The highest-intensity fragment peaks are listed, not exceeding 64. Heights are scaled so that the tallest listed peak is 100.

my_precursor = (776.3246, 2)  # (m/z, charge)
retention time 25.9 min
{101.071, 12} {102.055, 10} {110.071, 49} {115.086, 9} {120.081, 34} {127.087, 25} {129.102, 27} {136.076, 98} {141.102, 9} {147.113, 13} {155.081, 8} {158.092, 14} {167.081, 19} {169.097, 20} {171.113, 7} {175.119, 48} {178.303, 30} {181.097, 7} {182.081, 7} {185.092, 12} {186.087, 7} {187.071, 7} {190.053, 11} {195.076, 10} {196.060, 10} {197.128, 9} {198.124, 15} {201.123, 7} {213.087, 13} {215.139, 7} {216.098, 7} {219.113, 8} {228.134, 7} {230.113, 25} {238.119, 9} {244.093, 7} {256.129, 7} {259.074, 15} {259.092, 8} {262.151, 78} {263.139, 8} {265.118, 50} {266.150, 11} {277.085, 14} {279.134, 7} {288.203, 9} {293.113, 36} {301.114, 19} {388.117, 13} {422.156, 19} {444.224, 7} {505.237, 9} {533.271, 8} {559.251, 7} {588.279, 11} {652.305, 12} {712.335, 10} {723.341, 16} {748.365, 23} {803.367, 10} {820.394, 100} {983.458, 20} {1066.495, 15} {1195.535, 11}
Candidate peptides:
* YEEM[Oxidation]YPAFQDSR	0.99
Modifications: oxidation on M4
Chemical formula: C68H94N16O24S
Theoretical neutral mass: 1550.6348 Da
Precursor error: -0.1 ppm
Intensity explained: 59%
Backbone bonds with an ion: 9 of 11
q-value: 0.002
Source protein: Alpha-soluble NSF attachment protein (O3P69_003038, A0AAW0UN67)
Residues: 229-240
Taxon: Scylla paramamosain
Order not shown by the fragments: Y1-E2, Q9-D10
Peak assignments: 175.119: y1, 262.151: y2, 505.237: y4, 652.305: y5, 723.341: y6, 820.394: y7, 983.458: y8, 293.113: b2, 422.156: b3, 158.092: y1-NH3, 803.367: y7-NH3, 1066.495: y9-CH4SO, 1195.535: y10-CH4SO, 265.118: a2, 141.102: int. PA-CO, 169.097: int. PA, 216.098: int. QD-CO, 219.113: int. AF, 244.093: int. QD, 259.074: int. EM[Oxidation]-H2O, 259.092: int. EE, 277.085: int. EM[Oxidation], 444.224: int. PAFQ, 559.251: int. PAFQD, 101.071: imm(Q), 102.055: imm(E), 120.081: imm(F), 136.076: imm(Y)

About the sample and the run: Sampled organism(s): Scylla paramamosain. Label-free proteomics of mud crab gills to study responses to low (5 ppt) and high (33 ppt) salinity compared with 25 ppt control, after 6 hours and 10 days of exposure. Three individuals per group were sampled. Protease for the digest: trypsin. Acquisition details: instrument Orbitrap Fusion Lumos, fragmentation HCD.